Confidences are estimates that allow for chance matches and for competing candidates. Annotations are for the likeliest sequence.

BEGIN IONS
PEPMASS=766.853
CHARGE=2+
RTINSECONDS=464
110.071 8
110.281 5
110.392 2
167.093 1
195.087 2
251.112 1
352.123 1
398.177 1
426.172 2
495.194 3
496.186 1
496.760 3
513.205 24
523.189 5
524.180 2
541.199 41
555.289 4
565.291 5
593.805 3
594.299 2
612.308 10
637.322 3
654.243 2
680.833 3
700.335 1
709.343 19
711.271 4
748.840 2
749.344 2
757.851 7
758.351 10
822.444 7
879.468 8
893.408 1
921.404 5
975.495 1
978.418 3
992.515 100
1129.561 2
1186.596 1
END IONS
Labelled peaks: 555.289 is y5; 612.308 is y6; 822.444 is y8; 879.468 is y9; 992.515 is y10; 496.760 is y10^2+; 565.291 is y11^2+; 1186.596 is y12; 593.805 is y12^2+; 637.322 is y13^2+; 680.833 is y14^2+; 709.343 is y15^2+; 541.199 is b6; 654.243 is b7; 711.271 is b8; 921.404 is b10; 978.418 is b11; 975.495 is y10-NH3; 700.335 is y15-H2O^2+; 523.189 is b6-H2O; 513.205 is a6; 893.408 is a10; 757.851 is parent-H2O^2+; 758.351 is parent-NH3^2+; 167.093 is internal GH-CO; 195.087 is internal GH; 251.112 is internal HP[Oxidation]; 110.071 is imm(H)
Top candidate: DGSSGHP[Oxidation]GPIGPP[Oxidation]GP[Oxidation]R
Estimated probability: 0.20
Not ruled out: DGSSGHP[Oxidation]GPIGP[Oxidation]P[Oxidation]GPR (0.20)
Neutral mass: 1531.691 Da

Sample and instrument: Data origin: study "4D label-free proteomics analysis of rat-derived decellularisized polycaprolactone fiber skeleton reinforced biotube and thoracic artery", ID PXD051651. Sample from Rattus norvegicus. Sample conditions: material: decellularized polycaprolactone fiber reinforced biotube. Protein cleavage by trypsin. Instrument used: Orbitrap Fusion. Fragmentation used: HCD.